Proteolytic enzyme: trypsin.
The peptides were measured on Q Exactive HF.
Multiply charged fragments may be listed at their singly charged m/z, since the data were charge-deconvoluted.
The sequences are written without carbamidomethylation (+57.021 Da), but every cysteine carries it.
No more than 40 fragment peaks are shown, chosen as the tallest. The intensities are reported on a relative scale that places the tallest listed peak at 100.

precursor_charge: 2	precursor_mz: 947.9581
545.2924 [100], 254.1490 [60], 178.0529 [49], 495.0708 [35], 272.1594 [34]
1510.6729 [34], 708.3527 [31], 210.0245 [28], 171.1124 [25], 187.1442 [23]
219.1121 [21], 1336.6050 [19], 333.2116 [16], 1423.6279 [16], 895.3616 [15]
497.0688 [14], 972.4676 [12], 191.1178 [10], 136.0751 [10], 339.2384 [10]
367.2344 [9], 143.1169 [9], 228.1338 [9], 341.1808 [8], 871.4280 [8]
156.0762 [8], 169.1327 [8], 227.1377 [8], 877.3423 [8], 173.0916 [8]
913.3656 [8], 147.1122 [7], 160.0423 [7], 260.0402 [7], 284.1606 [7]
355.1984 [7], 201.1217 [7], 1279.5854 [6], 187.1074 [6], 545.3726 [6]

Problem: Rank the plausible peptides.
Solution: VATISSGGSYTYYPDSVK
Estimated probability: 0.99
Next best: -

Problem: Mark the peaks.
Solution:
imm. Y 136.0751
a2 143.1169
y1 147.1122
b2 171.1124
int. AT 173.0916
int. SV 187.1074
int. IS 201.1217
b3-H2O 254.1490
b3 272.1594
y3 333.2116
b4-H2O 367.2344
y5 545.2924
y6 708.3527
y7 871.4280
y8 972.4676
y11 1279.5854
y12 1336.6050
y13 1423.6279
y14 1510.6729

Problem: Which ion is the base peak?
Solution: m/z 545.2924: y5, the last 5 residues (PDSVK), charge 1+.

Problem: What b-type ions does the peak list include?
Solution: b2 and b3.

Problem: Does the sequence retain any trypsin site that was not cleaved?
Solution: Missed sites: 0.